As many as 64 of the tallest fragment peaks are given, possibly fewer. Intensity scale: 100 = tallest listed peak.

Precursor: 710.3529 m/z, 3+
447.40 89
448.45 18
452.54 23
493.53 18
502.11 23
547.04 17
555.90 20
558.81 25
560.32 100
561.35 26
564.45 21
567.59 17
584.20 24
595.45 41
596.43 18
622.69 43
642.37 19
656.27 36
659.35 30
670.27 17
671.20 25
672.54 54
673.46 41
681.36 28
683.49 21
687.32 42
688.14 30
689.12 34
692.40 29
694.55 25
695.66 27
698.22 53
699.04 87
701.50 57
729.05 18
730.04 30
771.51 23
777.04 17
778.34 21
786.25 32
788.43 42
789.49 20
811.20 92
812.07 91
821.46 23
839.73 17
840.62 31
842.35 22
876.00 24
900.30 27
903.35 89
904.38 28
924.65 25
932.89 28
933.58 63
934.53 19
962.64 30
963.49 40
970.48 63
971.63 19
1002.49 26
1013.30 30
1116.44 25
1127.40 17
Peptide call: YTDKYDNINVDDILGSKR
Estimated confidence: 0.99
Mods: none
Calculated monoisotopic mass: 2128.0437 Da
Precursor mass error: -3.2 ppm
Bond coverage: 14 of 17
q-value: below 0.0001
Observed mass: 2128.037 Da
Residues whose order the peaks leave open: G15-R18
Peaks accounted for:
ion	m/z
y4	447.40
y4 13C	448.45
y9²⁺	502.11
y10²⁺	558.81
y5	560.32
y5 13C	561.35
b9²⁺	564.45
y15³⁺	584.20
y17³⁺	656.27
b5 or b11²⁺	671.20
y12²⁺	672.54
b12²⁺	729.05
y13²⁺	730.04
b6	786.25
y7	788.43
y7 13C	789.49
y14²⁺	811.20
b14²⁺	842.35
b7	900.30
y8	903.35
y8 13C	904.38
y16²⁺	932.89
y9	1002.49
b8	1013.30
y10	1116.44
b9	1127.40

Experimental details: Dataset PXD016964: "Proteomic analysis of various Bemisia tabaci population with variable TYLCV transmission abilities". Species of origin: Bemisia tabaci. Digestion protease: trypsin. Mass spectrometer: LTQ Orbitrap Velos. Fragment tolerance: 0.5 m/z.